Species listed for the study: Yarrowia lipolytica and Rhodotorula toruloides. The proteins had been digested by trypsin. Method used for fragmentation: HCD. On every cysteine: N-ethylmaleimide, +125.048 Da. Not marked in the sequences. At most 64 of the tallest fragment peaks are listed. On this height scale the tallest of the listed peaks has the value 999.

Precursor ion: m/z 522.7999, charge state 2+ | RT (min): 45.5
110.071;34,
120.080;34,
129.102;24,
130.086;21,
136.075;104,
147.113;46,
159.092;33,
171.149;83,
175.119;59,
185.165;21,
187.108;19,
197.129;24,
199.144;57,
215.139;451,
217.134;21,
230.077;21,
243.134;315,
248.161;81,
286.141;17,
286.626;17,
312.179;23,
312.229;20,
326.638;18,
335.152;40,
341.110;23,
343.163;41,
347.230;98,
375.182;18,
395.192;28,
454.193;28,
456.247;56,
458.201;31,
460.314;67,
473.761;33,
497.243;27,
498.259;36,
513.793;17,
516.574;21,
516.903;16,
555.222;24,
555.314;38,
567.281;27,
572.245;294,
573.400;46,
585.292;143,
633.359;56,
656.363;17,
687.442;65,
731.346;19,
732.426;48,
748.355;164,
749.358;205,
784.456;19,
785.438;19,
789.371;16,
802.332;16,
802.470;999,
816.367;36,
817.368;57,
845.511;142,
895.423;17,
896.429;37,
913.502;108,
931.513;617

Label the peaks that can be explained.
129.102 -> y1-H2O, 130.086 -> y1-NH3, 147.113 -> y1, 215.139 -> a2, 230.077 -> internal DN, 243.134 -> b2, 248.161 -> y2, 343.163 -> internal DNL, 347.230 -> y3, 454.193 -> b4-H2O, 456.247 -> internal DNLL, 460.314 -> y4, 513.793 -> p-H2O(2+), 567.281 -> b5-H2O, 573.400 -> y5, 585.292 -> b5, 687.442 -> y6, 784.456 -> y7-H2O, 785.438 -> y7-NH3, 802.470 -> y7, 913.502 -> y8-H2O, 931.513 -> y8

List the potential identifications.
IEDNLLVTK (confidence 0.99)